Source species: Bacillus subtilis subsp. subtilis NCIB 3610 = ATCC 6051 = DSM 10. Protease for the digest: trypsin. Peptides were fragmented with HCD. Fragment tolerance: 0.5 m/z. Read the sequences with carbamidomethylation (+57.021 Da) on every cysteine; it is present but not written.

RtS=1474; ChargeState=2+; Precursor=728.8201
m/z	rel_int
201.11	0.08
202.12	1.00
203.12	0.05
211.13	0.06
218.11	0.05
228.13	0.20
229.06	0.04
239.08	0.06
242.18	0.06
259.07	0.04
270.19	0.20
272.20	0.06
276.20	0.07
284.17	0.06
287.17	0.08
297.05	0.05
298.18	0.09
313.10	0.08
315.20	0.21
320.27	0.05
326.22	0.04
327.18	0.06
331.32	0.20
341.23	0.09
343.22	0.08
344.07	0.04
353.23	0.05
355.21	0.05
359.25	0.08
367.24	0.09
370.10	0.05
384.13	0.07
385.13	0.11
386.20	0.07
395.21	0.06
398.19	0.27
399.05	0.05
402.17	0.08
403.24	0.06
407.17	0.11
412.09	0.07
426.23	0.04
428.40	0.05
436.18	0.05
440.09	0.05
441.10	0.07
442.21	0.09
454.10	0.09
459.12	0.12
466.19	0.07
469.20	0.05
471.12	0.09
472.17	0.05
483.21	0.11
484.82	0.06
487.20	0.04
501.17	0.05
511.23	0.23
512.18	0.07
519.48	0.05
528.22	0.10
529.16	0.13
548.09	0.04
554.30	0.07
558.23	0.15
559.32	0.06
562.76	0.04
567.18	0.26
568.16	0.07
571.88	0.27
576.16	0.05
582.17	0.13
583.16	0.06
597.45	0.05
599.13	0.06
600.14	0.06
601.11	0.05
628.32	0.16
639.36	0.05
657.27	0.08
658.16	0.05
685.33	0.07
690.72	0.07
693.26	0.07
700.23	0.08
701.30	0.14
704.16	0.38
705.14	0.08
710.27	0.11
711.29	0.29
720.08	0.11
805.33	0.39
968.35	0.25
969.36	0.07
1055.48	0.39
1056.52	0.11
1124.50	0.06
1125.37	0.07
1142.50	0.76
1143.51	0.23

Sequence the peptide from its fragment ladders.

Converting the precursor at m/z 728.8201 (2+) to neutral mass gives 1455.626 Da.

y series, read from the C-terminus, beginning at water plus a proton (19.018):
y2 276.20: +257.18 = a gap that may be A + W, or C(+57.02) + P, or E + K/Q, or R + T (this step gives no order)
y3 407.17: +130.97 = M
y4 567.18: +160.01 = C(+57.02)
y5 704.16: +136.98 = H
y6 805.33: +101.17 = T
y7 968.35: +163.02 = Y
y8 1055.48: +87.13 = S
y9 1142.50: +87.02 = S
The whole peptide (MH+) lies 314.13 above the last y ion, matching a gap that may be K/Q + W (this step gives no order)

b-ion series, N-terminus onward, starting at 1.007 (a proton):
b2 202.12: +201.11 = a gap that may be N + S (this step gives no order)
b3 315.20: +113.08 = L/I
b4 402.17: +86.97 = S

What the steps support is [gap 201.11]LSSYTHCM[gap 257.18]; they leave the rest open. Leu and Ile weigh the same, so both are written L.

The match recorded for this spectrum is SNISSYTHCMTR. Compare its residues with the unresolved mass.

201.11 = SN (calculated 201.075)
257.18 = TR (calculated 257.149)
Peptide mass: 1455.623 Da (calculated).

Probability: 0.99
Fragment assignments: b2 (202.12); y2 (276.20); a3 (287.17); b3-H2O (297.05); b3-NH3 (298.18); b3 (315.20); b4-H2O (384.13); b4-NH3 (385.13); b4 (402.17); y3 (407.17); b5-H2O (471.12); y8²⁺ (528.22); y4 (567.18); y4 isotope (568.16); y9²⁺ (571.88); y10²⁺ (628.32); y5 (704.16); y5 isotope (705.14); parent-H2O²⁺ (720.08); y6 (805.33); y7 (968.35); y7 isotope (969.36); y8 (1055.48); y8 isotope (1056.52); y9-H2O (1124.50); y9 (1142.50); y9 isotope (1143.51)